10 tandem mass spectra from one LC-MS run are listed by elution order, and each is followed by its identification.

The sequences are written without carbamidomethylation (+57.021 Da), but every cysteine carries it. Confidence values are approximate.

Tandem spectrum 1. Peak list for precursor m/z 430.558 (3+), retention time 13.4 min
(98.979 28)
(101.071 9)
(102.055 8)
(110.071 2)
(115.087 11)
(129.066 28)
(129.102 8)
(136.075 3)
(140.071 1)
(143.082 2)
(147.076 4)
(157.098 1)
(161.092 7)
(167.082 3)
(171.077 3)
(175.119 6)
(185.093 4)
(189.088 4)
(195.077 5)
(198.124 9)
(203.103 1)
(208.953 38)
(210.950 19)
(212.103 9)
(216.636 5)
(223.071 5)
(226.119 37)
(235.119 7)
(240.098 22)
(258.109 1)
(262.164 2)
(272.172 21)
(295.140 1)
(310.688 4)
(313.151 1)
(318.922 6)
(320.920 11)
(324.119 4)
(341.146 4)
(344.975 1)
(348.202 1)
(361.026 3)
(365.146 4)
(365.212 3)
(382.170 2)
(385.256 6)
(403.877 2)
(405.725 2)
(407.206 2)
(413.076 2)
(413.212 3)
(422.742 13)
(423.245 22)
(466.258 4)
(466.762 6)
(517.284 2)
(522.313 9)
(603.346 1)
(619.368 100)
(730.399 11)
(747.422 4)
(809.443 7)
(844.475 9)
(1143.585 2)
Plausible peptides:
  EQTSPQPHIPR - almost certain, 99%
Modified residues: none; Calculated mass: 1288.6524 Da; Explained intensity: 42%; Bonds covered: 9 of 10; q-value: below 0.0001; Protein match: Zn(2)-C6 fungal-type domain-containing protein (SMACR_02020, A0A8S8ZYH2)
Peak annotations: 175.119 (y1+), 272.172 (y2+), 385.256 (y3+), 522.313 (y4+), 619.368 (y5+), 747.422 (y6+), 844.475 (y7+), 422.742 (y7++), 466.258 (y8++), 258.109 (b2+), 730.399 (y6-NH3+), 1143.585 (y10-NH3+), 240.098 (b2-H2O+), 341.146 (b3-H2O+), 102.055 (a1+), 295.140 (internal SPQ-H2O), 313.151 (internal SPQ), 348.202 (internal PHI), 101.071 (Q immonium), 110.071 (H immonium)

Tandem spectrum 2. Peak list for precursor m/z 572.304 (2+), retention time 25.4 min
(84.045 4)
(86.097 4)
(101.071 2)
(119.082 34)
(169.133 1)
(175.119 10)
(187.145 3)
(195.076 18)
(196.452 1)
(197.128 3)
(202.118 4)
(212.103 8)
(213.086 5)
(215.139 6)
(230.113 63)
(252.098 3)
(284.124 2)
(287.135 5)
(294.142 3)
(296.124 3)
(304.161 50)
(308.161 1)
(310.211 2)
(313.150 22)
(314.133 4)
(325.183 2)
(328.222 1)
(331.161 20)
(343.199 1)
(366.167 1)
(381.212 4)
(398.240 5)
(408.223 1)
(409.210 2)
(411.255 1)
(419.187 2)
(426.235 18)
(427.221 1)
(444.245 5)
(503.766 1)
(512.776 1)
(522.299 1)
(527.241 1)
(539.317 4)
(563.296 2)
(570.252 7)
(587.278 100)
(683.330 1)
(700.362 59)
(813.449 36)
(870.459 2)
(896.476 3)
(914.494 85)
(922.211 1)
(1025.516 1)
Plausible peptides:
  TQTILPADER - almost certain, 99%
Modified residues: none; Calculated mass: 1142.5932 Da; Explained intensity: 86%; Bonds covered: 7 of 9; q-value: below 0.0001; Protein match: Carboxymuconolactone decarboxylase-like domain-containing protein (SMACR_06509, A0A8S8ZHJ2)
Peak annotations: 175.119 (y1+), 304.161 (y2+), 419.187 (y3+), 587.278 (y5+), 294.142 (y5++), 700.362 (y6+), 813.449 (y7+), 914.494 (y8+), 230.113 (b2+), 331.161 (b3+), 444.245 (b4+), 287.135 (y2-NH3+), 570.252 (y5-NH3+), 683.330 (y6-NH3+), 896.476 (y8-H2O+), 512.776 (y9-H2O++), 212.103 (b2-H2O+), 213.086 (b2-NH3+), 313.150 (b3-H2O+), 314.133 (b3-NH3+), 426.235 (b4-H2O+), 427.221 (b4-NH3+), 539.317 (b5-H2O+), 202.118 (a2+), 563.296 (precursor-H2O++), 187.145 (internal TI-CO), 197.128 (internal TI-H2O), 215.139 (internal TI), 284.124 (internal PAD), 310.211 (internal TIL-H2O), 328.222 (internal TIL), 343.199 (internal QTI), 84.045 (E-H2O immonium), 86.097 (L/I immonium), 101.071 (Q immonium)

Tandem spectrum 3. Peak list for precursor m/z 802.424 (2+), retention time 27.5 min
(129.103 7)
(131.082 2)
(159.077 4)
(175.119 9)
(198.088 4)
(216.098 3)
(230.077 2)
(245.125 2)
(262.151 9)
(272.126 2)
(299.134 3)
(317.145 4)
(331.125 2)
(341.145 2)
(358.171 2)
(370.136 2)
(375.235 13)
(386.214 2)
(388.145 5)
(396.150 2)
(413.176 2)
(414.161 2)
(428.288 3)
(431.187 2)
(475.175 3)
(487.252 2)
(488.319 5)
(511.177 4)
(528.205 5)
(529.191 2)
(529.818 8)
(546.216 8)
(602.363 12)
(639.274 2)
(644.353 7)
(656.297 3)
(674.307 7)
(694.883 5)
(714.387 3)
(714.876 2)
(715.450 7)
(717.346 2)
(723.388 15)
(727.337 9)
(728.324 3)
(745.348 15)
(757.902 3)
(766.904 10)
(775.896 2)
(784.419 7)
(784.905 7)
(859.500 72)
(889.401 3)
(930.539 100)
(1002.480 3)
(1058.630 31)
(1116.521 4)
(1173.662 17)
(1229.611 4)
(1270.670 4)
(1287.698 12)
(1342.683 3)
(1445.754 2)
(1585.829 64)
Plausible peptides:
  ASGTNDKAGSINILSR - almost certain, 99%
Modified residues: none; Calculated mass: 1602.8325 Da; Explained intensity: 79%; Bonds covered: 14 of 15; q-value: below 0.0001; Protein match: Multifunctional fusion protein (SMACR_02805, A0A8S9A1V2)
Peak annotations: 175.119 (y1+), 262.151 (y2+), 375.235 (y3+), 488.319 (y4+), 602.363 (y5+), 715.450 (y6+), 859.500 (y8+), 930.539 (y9+), 1058.630 (y10+), 529.818 (y10++), 1173.662 (y11+), 1287.698 (y12+), 644.353 (y12++), 694.883 (y13++), 723.388 (y14++), 766.904 (y15++), 159.077 (b2+), 216.098 (b3+), 317.145 (b4+), 431.187 (b5+), 546.216 (b6+), 674.307 (b7+), 745.348 (b8+), 889.401 (b10+), 1002.480 (b11+), 1116.521 (b12+), 1229.611 (b13+), 1342.683 (b14+), 245.125 (y2-NH3+), 1270.670 (y12-NH3+), 714.387 (y14-H2O++), 714.876 (y14-NH3++), 757.902 (y15-H2O++), 198.088 (b3-H2O+), 299.134 (b4-H2O+), 413.176 (b5-H2O+), 414.161 (b5-NH3+), 528.205 (b6-H2O+), 529.191 (b6-NH3+), 656.297 (b7-H2O+), 727.337 (b8-H2O+), 728.324 (b8-NH3+), 131.082 (a2+), 230.077 (internal ND), 331.125 (internal TND), 358.171 (internal NDK), 388.145 (internal GTND)

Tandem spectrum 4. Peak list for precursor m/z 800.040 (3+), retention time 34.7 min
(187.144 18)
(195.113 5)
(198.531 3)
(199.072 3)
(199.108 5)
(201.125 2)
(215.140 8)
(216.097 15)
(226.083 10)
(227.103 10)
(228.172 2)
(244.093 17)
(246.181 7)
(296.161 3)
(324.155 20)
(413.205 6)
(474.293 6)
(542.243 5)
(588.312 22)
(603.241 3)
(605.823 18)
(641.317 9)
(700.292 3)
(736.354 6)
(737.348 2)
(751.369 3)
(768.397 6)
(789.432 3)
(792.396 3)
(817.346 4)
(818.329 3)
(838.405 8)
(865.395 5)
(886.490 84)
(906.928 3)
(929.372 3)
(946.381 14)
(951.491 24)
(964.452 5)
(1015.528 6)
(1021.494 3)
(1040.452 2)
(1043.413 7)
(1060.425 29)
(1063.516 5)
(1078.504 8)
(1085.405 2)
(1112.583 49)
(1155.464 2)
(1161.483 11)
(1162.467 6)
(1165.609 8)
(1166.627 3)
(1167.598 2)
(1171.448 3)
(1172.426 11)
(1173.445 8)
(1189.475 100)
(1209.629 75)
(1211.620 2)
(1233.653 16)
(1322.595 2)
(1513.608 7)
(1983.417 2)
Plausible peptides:
  NENTQSRDDEPPEPTVDEVVK - highly likely, 90%
Modified residues: none; Calculated mass: 2397.0932 Da; Explained intensity: 63%; Bonds covered: 9 of 20; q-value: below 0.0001; Protein match: non-specific serine/threonine protein kinase (SMACR_03644, A0A8S9A1X0)
Peak annotations: 246.181 (y2+), 474.293 (y4+), 789.432 (y7+), 886.490 (y8+), 1015.528 (y9+), 1112.583 (y10+), 1209.629 (y11+), 244.093 (b2+), 1060.425 (b9+), 1189.475 (b10+), 228.172 (y2-H2O+), 226.083 (b2-H2O+), 1043.413 (b9-NH3+), 1171.448 (b10-H2O+), 216.097 (a2+), 195.113 (internal PP), 199.108 (internal PT), 201.125 (internal TV), 227.103 (internal EP), 324.155 (internal EPP), 413.205 (internal PTVD), 542.243 (internal PTVDE), 641.317 (internal PTVDEV)

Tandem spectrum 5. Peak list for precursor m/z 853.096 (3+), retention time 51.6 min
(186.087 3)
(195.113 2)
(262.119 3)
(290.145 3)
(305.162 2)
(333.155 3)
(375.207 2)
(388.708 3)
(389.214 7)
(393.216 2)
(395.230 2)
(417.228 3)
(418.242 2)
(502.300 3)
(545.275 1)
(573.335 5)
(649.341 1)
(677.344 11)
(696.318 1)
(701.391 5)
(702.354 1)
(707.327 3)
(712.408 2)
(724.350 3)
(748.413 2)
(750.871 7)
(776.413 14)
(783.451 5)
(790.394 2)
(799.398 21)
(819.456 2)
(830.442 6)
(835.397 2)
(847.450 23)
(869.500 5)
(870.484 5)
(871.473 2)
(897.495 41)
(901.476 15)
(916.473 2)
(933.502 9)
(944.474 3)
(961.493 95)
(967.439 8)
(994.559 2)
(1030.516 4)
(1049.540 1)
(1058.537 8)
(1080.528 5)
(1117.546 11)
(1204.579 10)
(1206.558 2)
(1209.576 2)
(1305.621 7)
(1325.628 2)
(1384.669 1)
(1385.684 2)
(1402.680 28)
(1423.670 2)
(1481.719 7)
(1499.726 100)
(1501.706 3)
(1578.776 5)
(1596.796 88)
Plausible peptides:
  M[Oxidation]RLPYVANPPPTSSEAEQAIVDR - almost certain, 99%
Modified residues: oxidation on M1; Calculated mass: 2556.2642 Da; Explained intensity: 85%; Bonds covered: 18 of 22; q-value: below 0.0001; Protein match: Carboxymuconolactone decarboxylase-like domain-containing protein (SMACR_06509, A0A8S8ZHJ2)
Peak annotations: 290.145 (y2+), 389.214 (y3+), 195.113 (y3++), 502.300 (y4+), 573.335 (y5+), 701.391 (y6+), 830.442 (y7+), 901.476 (y8+), 1030.516 (y9+), 1117.546 (y10+), 1204.579 (y11+), 1305.621 (y12+), 1402.680 (y13+), 1499.726 (y14+), 1596.796 (y15+), 417.228 (b3+), 677.344 (b5+), 776.413 (b6+), 388.708 (b6++), 847.450 (b7+), 961.493 (b8+), 1058.537 (b9+), 1384.669 (y13-H2O+), 1481.719 (y14-H2O+), 1578.776 (y15-H2O+), 712.408 (b6-CH4SO+), 783.451 (b7-CH4SO+), 897.495 (b8-CH4SO+), 944.474 (b8-NH3+), 748.413 (a6+), 819.456 (a7+), 933.502 (a8+), 186.087 (internal AN), 393.216 (internal PPPT), 545.275 (internal PYVAN)

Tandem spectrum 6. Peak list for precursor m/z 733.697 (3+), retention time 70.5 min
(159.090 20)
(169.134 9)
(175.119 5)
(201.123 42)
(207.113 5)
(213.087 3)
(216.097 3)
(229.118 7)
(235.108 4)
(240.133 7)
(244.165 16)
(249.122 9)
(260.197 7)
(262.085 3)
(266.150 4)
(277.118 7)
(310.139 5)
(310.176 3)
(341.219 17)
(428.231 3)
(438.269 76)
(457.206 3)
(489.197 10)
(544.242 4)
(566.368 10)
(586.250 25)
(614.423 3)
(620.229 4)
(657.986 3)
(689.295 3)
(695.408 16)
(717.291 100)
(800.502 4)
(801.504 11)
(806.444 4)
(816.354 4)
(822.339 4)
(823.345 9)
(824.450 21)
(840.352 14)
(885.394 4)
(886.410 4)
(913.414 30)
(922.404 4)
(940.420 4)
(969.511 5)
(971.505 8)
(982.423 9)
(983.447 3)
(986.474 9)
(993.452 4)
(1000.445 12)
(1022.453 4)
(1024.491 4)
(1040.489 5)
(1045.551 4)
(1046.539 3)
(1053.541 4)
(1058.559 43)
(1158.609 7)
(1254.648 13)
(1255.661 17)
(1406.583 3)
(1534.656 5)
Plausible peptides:
  DIPPDFEMPVSFEEKPPPK - almost certain, 99%
Modified residues: none; Calculated mass: 2198.0606 Da; Explained intensity: 56%; Bonds covered: 9 of 18; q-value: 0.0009; Protein match: UBC core domain-containing protein (SMACR_07552, A0A8S9A1G8)
Peak annotations: 244.165 (y2+), 341.219 (y3+), 438.269 (y4+), 566.368 (y5+), 695.408 (y6+), 824.450 (y7+), 971.505 (y8+), 1058.559 (y9+), 229.118 (b2+), 806.444 (y7-H2O+), 201.123 (a2+), 310.139 (internal PPD), 457.206 (internal PPDF), 489.197 (internal PDFE), 586.250 (internal PPDFE), 717.291 (internal PPDFEM)

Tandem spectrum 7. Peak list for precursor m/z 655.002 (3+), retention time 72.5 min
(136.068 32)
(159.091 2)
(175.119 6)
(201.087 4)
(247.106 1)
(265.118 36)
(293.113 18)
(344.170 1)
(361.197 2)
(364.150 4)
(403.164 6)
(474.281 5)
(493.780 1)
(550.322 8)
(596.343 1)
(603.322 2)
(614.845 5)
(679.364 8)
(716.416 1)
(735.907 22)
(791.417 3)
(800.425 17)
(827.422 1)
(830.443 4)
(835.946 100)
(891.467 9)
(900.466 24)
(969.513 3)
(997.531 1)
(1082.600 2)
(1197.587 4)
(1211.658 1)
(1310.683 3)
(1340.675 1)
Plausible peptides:
  YEAELEEIRNLEIWR - almost certain, 99%
Modified residues: none; Calculated mass: 1961.9847 Da; Explained intensity: 83%; Bonds covered: 13 of 14; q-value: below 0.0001; Protein match: Ketol-acid reductoisomerase, mitochondrial (SMACR_03111, A0A8S8ZUD5)
Peak annotations: 175.119 (y1+), 361.197 (y2+), 474.281 (y3+), 603.322 (y4+), 830.443 (y6+), 493.780 (y7++), 550.322 (y8++), 614.845 (y9++), 679.364 (y10++), 735.907 (y11++), 800.425 (y12++), 835.946 (y13++), 900.466 (y14++), 293.113 (b2+), 364.150 (b3+), 344.170 (y2-NH3+), 1082.600 (y8-NH3+), 1211.658 (y9-NH3+), 791.417 (y12-H2O++), 891.467 (y14-H2O++), 265.118 (a2+), 201.087 (internal EA), 159.091 (W immonium)

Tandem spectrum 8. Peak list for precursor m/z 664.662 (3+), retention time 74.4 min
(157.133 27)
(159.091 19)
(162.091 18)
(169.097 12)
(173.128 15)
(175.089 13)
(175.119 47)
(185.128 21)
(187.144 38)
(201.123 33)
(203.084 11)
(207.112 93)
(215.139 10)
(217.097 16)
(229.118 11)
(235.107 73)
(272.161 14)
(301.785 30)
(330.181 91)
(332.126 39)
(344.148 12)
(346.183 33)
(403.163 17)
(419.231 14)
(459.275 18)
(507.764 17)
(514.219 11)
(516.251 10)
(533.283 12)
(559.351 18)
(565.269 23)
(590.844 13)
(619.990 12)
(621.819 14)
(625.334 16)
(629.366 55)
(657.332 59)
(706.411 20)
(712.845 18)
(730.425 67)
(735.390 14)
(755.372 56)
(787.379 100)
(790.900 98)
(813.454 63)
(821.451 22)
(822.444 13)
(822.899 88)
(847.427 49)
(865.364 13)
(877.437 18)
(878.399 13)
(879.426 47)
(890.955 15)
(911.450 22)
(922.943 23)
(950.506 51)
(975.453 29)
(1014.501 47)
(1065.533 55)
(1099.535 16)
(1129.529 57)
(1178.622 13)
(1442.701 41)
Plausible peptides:
  FSLAMEAIDHM[Oxidation]TGLLGNR - almost certain, 99%
Modified residues: oxidation on M11; Calculated mass: 1990.9605 Da; Explained intensity: 73%; Bonds covered: 14 of 17; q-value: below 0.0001; Protein match: Phosphoketolase (SMACR_06396, A0A8S8ZI62)
Peak annotations: 175.119 (y1+), 346.183 (y3+), 459.275 (y4+), 629.366 (y6+), 730.425 (y7+), 1014.501 (y9+), 507.764 (y9++), 1129.529 (y10+), 565.269 (y10++), 621.819 (y11++), 657.332 (y12++), 1442.701 (y13+), 787.379 (y14++), 822.899 (y15++), 879.426 (y16++), 922.943 (y17++), 235.107 (b2+), 419.231 (b4+), 813.454 (y8-CH4SO+), 1178.622 (y11-CH4SO+), 625.334 (y12-CH4SO++), 712.845 (y13-H2O++), 755.372 (y14-CH4SO++), 790.900 (y15-CH4SO++), 890.955 (y17-CH4SO++), 217.097 (b2-H2O+), 330.181 (b3-H2O+), 207.112 (a2+), 157.133 (internal LA-CO), 173.128 (internal SL-CO), 175.089 (internal AM-CO), 185.128 (internal LA), 201.123 (internal SL), 203.084 (internal AM), 229.118 (internal ID), 272.161 (internal SLA), 332.126 (internal AME), 403.163 (internal AMEA)

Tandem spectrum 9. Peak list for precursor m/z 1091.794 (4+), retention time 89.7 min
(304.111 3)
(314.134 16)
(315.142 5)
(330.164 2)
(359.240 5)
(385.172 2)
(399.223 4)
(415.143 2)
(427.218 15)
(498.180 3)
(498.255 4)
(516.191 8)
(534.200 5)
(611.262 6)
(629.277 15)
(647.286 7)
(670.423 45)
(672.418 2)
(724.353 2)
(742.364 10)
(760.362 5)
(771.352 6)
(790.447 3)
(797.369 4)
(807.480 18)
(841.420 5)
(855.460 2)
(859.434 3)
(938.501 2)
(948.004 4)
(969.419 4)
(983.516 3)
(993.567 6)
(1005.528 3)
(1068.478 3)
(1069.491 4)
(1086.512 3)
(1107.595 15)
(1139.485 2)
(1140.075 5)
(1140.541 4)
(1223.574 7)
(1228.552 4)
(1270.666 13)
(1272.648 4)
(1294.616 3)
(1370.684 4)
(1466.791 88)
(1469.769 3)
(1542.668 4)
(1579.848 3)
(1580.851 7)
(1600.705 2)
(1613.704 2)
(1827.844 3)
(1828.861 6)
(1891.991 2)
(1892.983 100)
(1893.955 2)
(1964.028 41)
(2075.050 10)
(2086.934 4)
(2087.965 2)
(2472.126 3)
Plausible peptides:
  SDTETILVATSDHETGGLSTAWQAPSELPVYNWHPTILAR - highly likely, 90%
Modified residues: none; Calculated mass: 4363.1397 Da; Explained intensity: 80%; Bonds covered: 18 of 39; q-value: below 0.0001; Protein match: Alkaline phosphatase (SMACR_01952, A0A8S8ZLL2)
Peak annotations: 359.240 (y3+), 670.423 (y6+), 807.480 (y7+), 993.567 (y8+), 1107.595 (y9+), 1270.666 (y10+), 1466.791 (y12+), 1579.848 (y13+), 790.447 (y13++), 1892.983 (y16+), 1964.028 (y17+), 304.111 (b3+), 534.200 (b5+), 647.286 (b6+), 760.362 (b7+), 859.434 (b8+), 1600.705 (b15+), 1827.844 (b18+), 2086.934 (b21+), 2472.126 (b24+), 938.501 (y16-NH3++), 2075.050 (y18-NH3+), 415.143 (b4-H2O+), 516.191 (b5-H2O+), 629.277 (b6-H2O+), 742.364 (b7-H2O+), 841.420 (b8-H2O+), 314.134 (internal PSE), 315.142 (internal WQ), 330.164 (internal SEL), 427.218 (internal PSEL), 797.369 (internal PVYNWH)

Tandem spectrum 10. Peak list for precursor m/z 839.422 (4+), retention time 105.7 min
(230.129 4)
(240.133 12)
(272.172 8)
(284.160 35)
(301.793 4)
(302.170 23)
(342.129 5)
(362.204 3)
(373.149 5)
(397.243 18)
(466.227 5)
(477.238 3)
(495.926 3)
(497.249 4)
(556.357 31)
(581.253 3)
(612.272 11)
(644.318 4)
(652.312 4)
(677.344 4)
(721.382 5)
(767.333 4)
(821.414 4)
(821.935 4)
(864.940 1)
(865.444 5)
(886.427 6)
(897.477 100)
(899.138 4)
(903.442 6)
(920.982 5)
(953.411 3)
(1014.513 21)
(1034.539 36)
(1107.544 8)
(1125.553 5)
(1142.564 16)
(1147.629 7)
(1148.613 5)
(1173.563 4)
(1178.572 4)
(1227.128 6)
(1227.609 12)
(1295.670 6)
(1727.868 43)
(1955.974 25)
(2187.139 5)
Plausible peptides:
  SLTLFDPEPAAWADLSAQFFLHPEDVGKPR - highly likely, 90%
Modified residues: none; Calculated mass: 3353.6721 Da; Explained intensity: 76%; Bonds covered: 13 of 29; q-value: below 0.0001
Peak annotations: 272.172 (y2+), 556.357 (y5+), 897.477 (y8+), 1034.539 (y9+), 1147.629 (y10+), 721.382 (y12++), 1727.868 (y15+), 920.982 (y16++), 1955.974 (y17+), 302.170 (b3+), 677.344 (b6+), 903.442 (b8+), 1142.564 (b11+), 284.160 (b3-H2O+), 397.243 (b4-H2O+), 240.133 (internal PAA), 342.129 (internal DPE), 362.204 (internal TLF), 373.149 (internal WAD), 466.227 (internal PEPAA), 497.249 (internal PAAWA), 612.272 (internal PAAWAD), 652.312 (internal PEPAAW)

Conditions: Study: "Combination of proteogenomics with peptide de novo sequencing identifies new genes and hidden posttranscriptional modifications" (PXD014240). The material is from Sordaria macrospora. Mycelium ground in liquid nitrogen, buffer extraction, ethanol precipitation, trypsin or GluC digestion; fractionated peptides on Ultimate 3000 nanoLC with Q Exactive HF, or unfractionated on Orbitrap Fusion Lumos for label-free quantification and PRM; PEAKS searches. Digestion: trypsin.